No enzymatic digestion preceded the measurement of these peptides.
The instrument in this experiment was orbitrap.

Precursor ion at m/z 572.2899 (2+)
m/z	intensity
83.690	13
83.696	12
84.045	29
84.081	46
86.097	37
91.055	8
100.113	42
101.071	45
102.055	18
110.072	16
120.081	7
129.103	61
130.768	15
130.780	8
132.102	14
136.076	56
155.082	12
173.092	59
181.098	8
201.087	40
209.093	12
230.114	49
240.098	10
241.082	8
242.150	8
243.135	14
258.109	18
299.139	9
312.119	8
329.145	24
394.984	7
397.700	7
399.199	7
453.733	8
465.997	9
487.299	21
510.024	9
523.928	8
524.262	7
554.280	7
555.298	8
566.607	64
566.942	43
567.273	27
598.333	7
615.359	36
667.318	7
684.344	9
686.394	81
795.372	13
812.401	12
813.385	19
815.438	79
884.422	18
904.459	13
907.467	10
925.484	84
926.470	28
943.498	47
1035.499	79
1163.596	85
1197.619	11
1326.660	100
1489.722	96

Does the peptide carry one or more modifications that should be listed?
The answer is no.

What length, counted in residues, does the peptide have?
It contains 10 residues.

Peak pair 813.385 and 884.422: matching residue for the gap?
A gap of 71.037 fits alanine (A), residue mass 71.037.

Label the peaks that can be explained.
immonium E-18 = 84.045, immonium L/I = 86.097, immonium Q = 101.071, immonium E = 102.055, y1 = 132.102, a2 = 173.092, b2 = 201.087, y2-18 = 242.150, y2-17 = 243.135, b3-17 = 312.119, b3 = 329.145, y4 = 487.299, y5-17 = 598.333, y5 = 615.359, y6 = 686.394, b7-18 = 795.372, b7 = 813.385, y7 = 815.438, b8 = 884.422, y8-18 = 925.484, y8-17 = 926.470, y8 = 943.498

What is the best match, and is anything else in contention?
#1 AEQEAQRAQL (0.99)

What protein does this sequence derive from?
GTPase IMAP family member 4 (GIMAP4, Q9NUV9), residues 196 to 205.

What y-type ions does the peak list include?
y1, y4, y5, y6, y7 and y8.

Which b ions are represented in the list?
b2, b3, b7 and b8.

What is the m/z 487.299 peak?
Ion y4 is the peak at m/z 487.299: the last 4 residues (RAQL), charge 1+.